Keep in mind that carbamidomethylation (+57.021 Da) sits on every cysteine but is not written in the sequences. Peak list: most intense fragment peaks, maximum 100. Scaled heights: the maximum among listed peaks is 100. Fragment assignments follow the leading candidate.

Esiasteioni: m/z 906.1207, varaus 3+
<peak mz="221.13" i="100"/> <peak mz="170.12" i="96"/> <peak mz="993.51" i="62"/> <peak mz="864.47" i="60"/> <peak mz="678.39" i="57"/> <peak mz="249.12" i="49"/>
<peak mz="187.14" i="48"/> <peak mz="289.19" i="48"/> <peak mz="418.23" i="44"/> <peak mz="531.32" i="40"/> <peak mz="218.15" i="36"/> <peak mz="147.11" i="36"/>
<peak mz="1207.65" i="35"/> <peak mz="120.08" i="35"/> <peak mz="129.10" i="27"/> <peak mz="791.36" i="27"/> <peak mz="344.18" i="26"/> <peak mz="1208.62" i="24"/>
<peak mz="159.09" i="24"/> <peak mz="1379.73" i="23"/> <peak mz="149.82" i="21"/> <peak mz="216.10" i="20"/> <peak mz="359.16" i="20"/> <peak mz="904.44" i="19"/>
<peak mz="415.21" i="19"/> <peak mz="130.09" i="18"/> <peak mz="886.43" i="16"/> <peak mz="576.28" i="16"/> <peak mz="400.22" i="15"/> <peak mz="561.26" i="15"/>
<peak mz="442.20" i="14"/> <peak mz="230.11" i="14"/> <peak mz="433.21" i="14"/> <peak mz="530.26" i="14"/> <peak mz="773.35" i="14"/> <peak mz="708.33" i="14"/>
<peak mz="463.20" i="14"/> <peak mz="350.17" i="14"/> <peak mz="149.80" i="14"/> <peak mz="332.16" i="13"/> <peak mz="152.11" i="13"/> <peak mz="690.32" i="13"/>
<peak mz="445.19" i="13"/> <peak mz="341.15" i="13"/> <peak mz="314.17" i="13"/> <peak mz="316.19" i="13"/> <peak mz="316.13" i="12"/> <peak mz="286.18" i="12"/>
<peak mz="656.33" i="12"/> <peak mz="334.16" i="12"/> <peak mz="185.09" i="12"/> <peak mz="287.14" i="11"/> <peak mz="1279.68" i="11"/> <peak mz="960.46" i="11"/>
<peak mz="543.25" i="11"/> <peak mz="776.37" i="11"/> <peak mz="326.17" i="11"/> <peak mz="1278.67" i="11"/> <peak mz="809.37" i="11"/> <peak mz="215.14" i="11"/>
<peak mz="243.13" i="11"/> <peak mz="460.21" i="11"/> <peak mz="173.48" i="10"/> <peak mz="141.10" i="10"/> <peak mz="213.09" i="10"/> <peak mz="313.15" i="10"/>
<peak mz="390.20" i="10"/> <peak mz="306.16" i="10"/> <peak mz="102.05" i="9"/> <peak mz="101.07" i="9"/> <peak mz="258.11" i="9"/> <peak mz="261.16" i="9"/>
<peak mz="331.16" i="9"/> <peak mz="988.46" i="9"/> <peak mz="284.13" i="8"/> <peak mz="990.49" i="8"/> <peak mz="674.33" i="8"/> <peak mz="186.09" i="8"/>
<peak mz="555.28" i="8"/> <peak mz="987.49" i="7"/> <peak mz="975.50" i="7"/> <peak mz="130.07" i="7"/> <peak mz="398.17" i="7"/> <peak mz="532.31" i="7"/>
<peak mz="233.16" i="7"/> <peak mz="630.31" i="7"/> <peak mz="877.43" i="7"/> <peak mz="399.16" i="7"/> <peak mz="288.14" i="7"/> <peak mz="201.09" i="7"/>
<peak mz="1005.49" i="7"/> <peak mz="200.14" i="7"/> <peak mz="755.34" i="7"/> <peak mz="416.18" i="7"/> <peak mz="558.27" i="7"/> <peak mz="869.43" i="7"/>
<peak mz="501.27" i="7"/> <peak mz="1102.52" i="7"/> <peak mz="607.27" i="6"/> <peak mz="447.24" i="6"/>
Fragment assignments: 147.11 [y1 +K] | 218.15 [y2 +A] | 289.19 [y3 +A] | 418.23 [y4 +E] | 531.32 [y5 +L] | 678.39 [y6 +F] | 864.47 [y7 +W] | 993.51 [y8 +E] | 1207.65 [y9 +K(hib)] | 1278.67 [y10 +A] | 1379.73 [y11 +T] | 249.12 [b2 +TF] | 350.17 [b3 +T] | 708.33 [b6 +TQE] | 809.37 [b7 +T] | 129.10 [y1-H2O] | 130.09 [y1-NH3] | 200.14 [y2-H2O] | 400.22 [y4-H2O] | 975.50 [y8-H2O] | 332.16 [b3-H2O] | 433.21 [b4-H2O] | 561.26 [b5-H2O] | 690.32 [b6-H2O] | 791.36 [b7-H2O] | 904.44 [b8-H2O] | 1005.49 [b9-H2O] | 221.13 [a2] | 186.09 [int(NA)] | 187.14 [int(TI-CO)] | 201.09 [int(AE)] | 215.14 [int(TI)] | 216.10 [int(TN)] | 230.11 [int(TQ)] | 233.16 [int(FL-CO)] | 243.13 [int(LE)] | 258.11 [int(QE)] | 261.16 [int(FL)] | 286.18 [int(AK(hib))] | 287.14 [int(TNA)] | 288.14 [int(EW-CO)] | 306.16 [int(WF-CO)] | 313.15 [int(TTQ-H2O)] | 314.17 [int(LEA)] | 316.13 [int(EW)] | 316.19 [int(TIT)] | 326.17 [int(K(hib)E-H2O)] | 331.16 [int(TTQ)] | 334.16 [int(WF)] | 341.15 [int(TQE-H2O)] | 344.18 [int(K(hib)E)] | 359.16 [int(TQE)] | 390.20 [int(FLE)] | 445.19 [int(EWF-H2O)] | 447.24 [int(WFL)] | 460.21 [int(TTQE)] | 463.20 [int(EWF)] | 530.26 [int(K(hib)EW)] | 576.28 [int(EWFL)] | 101.07 [immonium Q] | 102.05 [immonium E] | 120.08 [immonium F] | 159.09 [immonium W] | 1279.68 [y10 13C]
Top hit: TFTTQETITNAETAK(hib)EWFLEAAK
Certainty: highly likely
Elemental formula: C122H186N28O42
Theoretical neutral mass: 2715.3279 Da
Precursor error: +4.5 ppm
Explained intensity: 74%
Bond coverage: 15 of 22
Residues the ladder does not order: T1-F2, T4-E6, I8-E12

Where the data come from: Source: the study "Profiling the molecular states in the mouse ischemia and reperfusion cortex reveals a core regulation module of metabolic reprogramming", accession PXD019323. Taxonomy: Mus musculus. Enzyme: trypsin. Recorded with HCD fragmentation (instrument: Q Exactive Plus).